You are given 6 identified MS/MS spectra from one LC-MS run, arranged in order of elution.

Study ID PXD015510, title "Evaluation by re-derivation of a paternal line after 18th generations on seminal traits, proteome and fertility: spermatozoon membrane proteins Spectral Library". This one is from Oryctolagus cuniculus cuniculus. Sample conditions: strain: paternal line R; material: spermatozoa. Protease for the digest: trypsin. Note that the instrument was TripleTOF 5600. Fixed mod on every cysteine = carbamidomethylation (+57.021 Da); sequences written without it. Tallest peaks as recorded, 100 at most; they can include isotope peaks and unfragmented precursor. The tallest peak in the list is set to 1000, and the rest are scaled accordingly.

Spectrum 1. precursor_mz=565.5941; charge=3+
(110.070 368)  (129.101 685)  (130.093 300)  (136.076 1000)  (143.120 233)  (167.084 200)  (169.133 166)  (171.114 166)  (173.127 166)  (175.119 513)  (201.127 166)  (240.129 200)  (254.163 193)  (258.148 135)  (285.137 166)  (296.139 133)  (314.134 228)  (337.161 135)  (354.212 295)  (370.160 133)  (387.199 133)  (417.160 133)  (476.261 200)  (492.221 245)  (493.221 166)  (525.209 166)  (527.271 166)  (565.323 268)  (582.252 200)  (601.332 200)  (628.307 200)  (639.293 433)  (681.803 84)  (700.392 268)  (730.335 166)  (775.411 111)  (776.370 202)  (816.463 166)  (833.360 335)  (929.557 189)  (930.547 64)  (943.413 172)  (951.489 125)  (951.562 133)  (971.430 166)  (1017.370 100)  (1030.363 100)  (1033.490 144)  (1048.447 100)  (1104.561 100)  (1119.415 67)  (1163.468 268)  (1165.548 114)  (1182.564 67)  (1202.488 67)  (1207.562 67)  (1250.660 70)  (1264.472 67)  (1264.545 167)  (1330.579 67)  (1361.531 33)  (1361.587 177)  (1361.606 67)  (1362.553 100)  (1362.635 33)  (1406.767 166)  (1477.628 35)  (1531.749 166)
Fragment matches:
m/z 110.070: Imm-H
m/z 129.101: y1-H2O
m/z 136.076: Imm-Y
m/z 143.120: a2
m/z 171.114: b2
m/z 258.148: y2-NH3
m/z 314.134: internal PTD
m/z 492.221: y4
m/z 493.221: y4 13C
m/z 582.252: y10 2+
m/z 639.293: y5
m/z 833.360: y7
m/z 1048.447: y9
m/z 1163.468: y10
m/z 1264.545: y11
m/z 1361.587: y12
Call: VAYPTDSQGHFCGQK - high
Bonds covered: 8 of 14
Protein: Choline transporter-like protein (SLC44A5, A0A5F9C2E5)

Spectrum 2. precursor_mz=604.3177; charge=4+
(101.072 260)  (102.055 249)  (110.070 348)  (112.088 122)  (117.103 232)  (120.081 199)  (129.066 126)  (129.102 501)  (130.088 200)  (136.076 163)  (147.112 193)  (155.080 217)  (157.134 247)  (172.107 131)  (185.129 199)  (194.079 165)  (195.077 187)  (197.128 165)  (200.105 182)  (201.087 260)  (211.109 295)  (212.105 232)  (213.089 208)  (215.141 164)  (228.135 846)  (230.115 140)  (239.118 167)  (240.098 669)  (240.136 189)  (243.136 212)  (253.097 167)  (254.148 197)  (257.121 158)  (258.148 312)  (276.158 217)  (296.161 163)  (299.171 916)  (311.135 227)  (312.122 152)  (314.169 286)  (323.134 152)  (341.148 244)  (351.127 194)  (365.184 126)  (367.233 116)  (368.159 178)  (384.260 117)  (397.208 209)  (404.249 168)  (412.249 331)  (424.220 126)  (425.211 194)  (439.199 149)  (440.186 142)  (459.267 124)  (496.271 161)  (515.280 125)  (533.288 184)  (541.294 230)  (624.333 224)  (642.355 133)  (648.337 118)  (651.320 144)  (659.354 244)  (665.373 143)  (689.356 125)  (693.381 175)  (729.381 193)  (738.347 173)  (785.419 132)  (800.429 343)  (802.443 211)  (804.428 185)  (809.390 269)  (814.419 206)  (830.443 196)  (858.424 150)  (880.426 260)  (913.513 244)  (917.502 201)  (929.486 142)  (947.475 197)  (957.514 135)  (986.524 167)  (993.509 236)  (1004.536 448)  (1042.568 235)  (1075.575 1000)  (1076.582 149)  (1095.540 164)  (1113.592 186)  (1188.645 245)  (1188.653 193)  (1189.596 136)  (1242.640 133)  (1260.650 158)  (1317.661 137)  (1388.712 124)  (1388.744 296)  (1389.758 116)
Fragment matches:
m/z 101.072: Imm-Q
m/z 102.055: Imm-E
m/z 112.088: Imm-R-NH3
m/z 129.102: y1-H2O
m/z 130.088: y1-NH3
m/z 147.112: y1
m/z 211.109: b2-NH3
m/z 228.135: b2
m/z 258.148: y2-H2O
m/z 276.158: y2
m/z 296.161: internal ALE-H2O
m/z 299.171: b3
m/z 314.169: internal ALE
m/z 384.260: a4
m/z 404.249: y3
m/z 412.249: b4
m/z 515.280: y4-H2O
m/z 533.288: y4
m/z 541.294: b5
m/z 624.333: b6-H2O
m/z 642.355: b6
m/z 659.354: y11 2+
m/z 804.428: y6
m/z 814.419: y14-NH3 2+
m/z 917.502: y7
m/z 986.524: y8-H2O
m/z 993.509: y17-NH3 2+
m/z 1004.536: y8
m/z 1075.575: y9
m/z 1076.582: y9 13C
m/z 1188.653: y10
m/z 1388.744: y12
m/z 1389.758: y12 13C
Call: VQALETQQQAELASLRDEKEK - high
Bonds covered: 16 of 20
Protein: Angiopoietin 4 (ANGPT4, G1TZR4)

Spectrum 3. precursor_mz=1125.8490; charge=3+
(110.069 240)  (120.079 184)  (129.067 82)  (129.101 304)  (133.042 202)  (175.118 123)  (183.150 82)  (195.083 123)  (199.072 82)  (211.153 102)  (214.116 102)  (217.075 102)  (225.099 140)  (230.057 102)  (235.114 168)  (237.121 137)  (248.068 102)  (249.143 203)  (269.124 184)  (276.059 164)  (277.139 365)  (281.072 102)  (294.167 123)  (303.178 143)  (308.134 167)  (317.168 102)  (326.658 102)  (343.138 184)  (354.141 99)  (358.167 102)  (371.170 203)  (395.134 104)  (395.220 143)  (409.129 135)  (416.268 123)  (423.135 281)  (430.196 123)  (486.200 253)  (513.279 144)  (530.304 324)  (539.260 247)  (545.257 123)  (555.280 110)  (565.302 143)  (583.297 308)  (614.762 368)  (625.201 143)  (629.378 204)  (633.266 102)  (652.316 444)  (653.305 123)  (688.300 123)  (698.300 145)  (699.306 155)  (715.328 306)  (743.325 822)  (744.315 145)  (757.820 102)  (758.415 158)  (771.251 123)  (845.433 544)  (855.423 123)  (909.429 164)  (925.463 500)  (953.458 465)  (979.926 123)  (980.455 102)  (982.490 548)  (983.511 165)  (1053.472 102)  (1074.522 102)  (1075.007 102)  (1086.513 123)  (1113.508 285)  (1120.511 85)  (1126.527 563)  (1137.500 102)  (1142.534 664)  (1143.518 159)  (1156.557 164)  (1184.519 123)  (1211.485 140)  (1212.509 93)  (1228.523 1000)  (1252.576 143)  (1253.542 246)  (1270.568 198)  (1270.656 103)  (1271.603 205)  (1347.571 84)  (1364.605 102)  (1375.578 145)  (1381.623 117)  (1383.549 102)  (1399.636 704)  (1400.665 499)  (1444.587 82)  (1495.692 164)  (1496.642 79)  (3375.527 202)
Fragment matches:
m/z 110.069: Imm-H
m/z 120.079: Imm-F
m/z 133.042: Imm-C(cam)
m/z 175.118: y1
m/z 225.099: internal HS
m/z 230.057: internal CS-H2O
m/z 248.068: internal CS
m/z 277.139: b2-NH3
m/z 294.167: b2
m/z 303.178: y2
m/z 354.141: internal HSE
m/z 395.220: b3
m/z 416.268: y3
m/z 423.135: internal CDF
m/z 430.196: internal SEVN
m/z 486.200: internal PLCD
m/z 513.279: y4-NH3
m/z 530.304: y4
m/z 583.297: b5
m/z 614.762: b10 2+
m/z 629.378: y5
m/z 633.266: internal PLCDF
m/z 688.300: b11 2+
m/z 715.328: a6
m/z 743.325: b6
m/z 758.415: y6
m/z 845.433: y7
m/z 925.463: a8
m/z 953.458: b8
m/z 980.455: b16-NH3 2+
m/z 982.490: y8
m/z 1053.472: b17 2+
m/z 1074.522: y17 2+
m/z 1113.508: b9
m/z 1142.534: y9
m/z 1211.485: b10-NH3
m/z 1228.523: b10
m/z 1252.576: y10-H2O
m/z 1375.578: b11
m/z 1381.623: y11-H2O
m/z 1399.636: y11
m/z 1495.692: y12-NH3
m/z 3375.527: precursor
Call: RHTSTCPLCDFCSLKLEQCHSEVNLQR - high
Bonds covered: 19 of 26
Protein: Acrosin-binding protein (ACRBP, G1SKA8)

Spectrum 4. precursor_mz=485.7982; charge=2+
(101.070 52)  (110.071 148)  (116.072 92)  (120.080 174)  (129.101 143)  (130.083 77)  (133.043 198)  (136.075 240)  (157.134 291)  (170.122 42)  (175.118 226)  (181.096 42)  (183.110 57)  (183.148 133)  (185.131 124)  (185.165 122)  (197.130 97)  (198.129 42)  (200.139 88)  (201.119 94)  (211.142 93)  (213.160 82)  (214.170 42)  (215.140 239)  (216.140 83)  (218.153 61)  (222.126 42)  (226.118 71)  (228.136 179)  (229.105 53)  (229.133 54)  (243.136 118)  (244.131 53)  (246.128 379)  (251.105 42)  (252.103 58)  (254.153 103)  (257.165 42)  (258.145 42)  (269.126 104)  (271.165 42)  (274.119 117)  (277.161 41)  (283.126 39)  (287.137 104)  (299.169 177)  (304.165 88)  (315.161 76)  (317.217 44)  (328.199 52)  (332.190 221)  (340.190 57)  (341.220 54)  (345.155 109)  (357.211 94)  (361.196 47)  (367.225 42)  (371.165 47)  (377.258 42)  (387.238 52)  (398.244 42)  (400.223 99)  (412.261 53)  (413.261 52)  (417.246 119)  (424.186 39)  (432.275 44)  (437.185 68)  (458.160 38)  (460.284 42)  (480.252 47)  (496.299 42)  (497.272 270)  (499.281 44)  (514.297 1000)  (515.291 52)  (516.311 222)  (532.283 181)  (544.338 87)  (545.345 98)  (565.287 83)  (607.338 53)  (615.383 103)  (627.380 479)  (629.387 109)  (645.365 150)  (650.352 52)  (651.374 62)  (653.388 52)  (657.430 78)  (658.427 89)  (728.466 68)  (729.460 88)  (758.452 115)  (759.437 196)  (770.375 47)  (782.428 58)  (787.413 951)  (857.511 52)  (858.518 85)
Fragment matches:
m/z 175.118: y1
m/z 185.165: a2
m/z 213.160: b2
m/z 287.137: y2-NH3
m/z 304.165: y2
m/z 400.223: y3-NH3
m/z 417.246: y3
m/z 499.281: y4-NH3
m/z 516.311: y4
m/z 629.387: y5
m/z 758.452: y6
m/z 857.511: y7
Call: IVELVLER - fairly high
Bonds covered: 7 of 7
Protein: VPS33B late endosome and lysosome associated (VPS33B, A0A5F9D156)

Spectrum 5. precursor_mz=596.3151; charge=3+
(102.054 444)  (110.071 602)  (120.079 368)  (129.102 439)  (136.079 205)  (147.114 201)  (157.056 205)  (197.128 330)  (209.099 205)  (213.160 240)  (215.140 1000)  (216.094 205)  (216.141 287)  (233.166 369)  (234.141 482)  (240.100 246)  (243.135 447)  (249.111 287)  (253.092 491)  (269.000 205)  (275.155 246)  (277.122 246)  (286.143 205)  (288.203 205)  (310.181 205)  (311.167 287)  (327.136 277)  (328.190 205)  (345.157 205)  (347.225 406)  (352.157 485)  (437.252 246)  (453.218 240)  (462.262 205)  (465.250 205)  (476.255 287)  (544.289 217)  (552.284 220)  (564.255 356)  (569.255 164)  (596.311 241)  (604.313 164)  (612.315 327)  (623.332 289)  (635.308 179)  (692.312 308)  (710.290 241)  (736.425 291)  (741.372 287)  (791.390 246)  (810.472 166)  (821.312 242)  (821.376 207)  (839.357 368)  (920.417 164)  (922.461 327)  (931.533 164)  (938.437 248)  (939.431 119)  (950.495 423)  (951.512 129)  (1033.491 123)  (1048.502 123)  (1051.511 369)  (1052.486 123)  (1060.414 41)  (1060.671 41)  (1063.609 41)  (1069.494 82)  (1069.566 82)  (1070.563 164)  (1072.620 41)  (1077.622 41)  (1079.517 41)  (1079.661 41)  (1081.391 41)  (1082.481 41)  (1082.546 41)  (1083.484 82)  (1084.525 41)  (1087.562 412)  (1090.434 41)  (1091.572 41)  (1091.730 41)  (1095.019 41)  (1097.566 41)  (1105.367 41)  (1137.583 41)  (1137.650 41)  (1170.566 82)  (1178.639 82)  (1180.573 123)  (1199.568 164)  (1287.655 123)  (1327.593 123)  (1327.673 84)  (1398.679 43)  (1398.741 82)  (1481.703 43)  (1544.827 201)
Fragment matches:
m/z 102.054: Imm-E
m/z 110.071: Imm-H
m/z 120.079: Imm-F
m/z 129.102: y1-H2O
m/z 147.114: y1
m/z 215.140: a2
m/z 216.141: a2 13C
m/z 234.141: y2
m/z 243.135: b2
m/z 347.225: y3
m/z 352.157: internal HDV
m/z 544.289: y9 2+
m/z 569.255: b5-H2O
m/z 596.311: precursor 3+
m/z 623.332: y5
m/z 736.425: y6
m/z 950.495: y8
m/z 1033.491: b9-H2O
m/z 1051.511: b9
m/z 1069.566: y9-H2O
m/z 1070.563: y9-NH3
m/z 1087.562: y9
m/z 1398.741: y12-NH3
Call: LEEQSLHDVLFELSK - high
Bonds covered: 8 of 14
Protein: Phospholipid-transporting ATPase (ATP11A, A0A5F9D9P4)

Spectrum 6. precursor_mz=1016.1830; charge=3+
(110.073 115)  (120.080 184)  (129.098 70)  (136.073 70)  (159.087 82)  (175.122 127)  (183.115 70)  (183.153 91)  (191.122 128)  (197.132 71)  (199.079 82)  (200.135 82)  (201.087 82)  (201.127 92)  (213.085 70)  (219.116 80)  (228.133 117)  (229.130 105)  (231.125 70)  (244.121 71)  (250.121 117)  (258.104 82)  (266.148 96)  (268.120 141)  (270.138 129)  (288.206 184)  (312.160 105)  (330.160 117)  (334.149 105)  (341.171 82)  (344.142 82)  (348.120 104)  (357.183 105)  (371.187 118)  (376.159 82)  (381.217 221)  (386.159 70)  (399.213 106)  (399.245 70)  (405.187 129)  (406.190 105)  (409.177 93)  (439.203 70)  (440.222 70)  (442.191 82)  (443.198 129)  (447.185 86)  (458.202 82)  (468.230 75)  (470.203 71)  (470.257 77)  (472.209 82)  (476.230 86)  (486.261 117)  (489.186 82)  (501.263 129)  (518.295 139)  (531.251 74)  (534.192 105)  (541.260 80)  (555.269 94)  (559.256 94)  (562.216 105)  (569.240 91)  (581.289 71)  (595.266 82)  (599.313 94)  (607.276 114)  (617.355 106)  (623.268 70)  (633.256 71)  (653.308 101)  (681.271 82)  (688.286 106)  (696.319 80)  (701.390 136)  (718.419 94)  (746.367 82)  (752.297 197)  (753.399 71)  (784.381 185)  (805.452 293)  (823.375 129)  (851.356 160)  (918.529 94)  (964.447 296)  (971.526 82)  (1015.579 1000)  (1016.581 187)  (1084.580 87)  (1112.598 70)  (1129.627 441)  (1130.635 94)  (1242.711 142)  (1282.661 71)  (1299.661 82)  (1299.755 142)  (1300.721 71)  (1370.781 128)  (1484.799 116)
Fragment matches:
m/z 120.080: Imm-F
m/z 175.122: y1
m/z 191.122: a2
m/z 219.116: b2
m/z 288.206: y2
m/z 405.187: b4
m/z 458.202: b5-H2O
m/z 501.263: y4-NH3
m/z 518.295: y4
m/z 559.256: b6-CH4SO
m/z 617.355: y5
m/z 701.390: y6-NH3
m/z 718.419: y6
m/z 752.297: b7
m/z 805.452: y7
m/z 823.375: a8
m/z 851.356: b8
m/z 918.529: y8
m/z 964.447: b9
m/z 1112.598: y10-NH3
m/z 1129.627: y10
m/z 1130.635: y10 13C
m/z 1242.711: y11
m/z 1299.755: y12
m/z 1370.781: y13
m/z 1484.799: y14
Call: AFADAM(+15.99)EVIPSTLAENAGLNPISTVTELR - high
Bonds covered: 17 of 28
Protein: T-complex protein 1 subunit delta (CCT4, A0A5F9C3D7)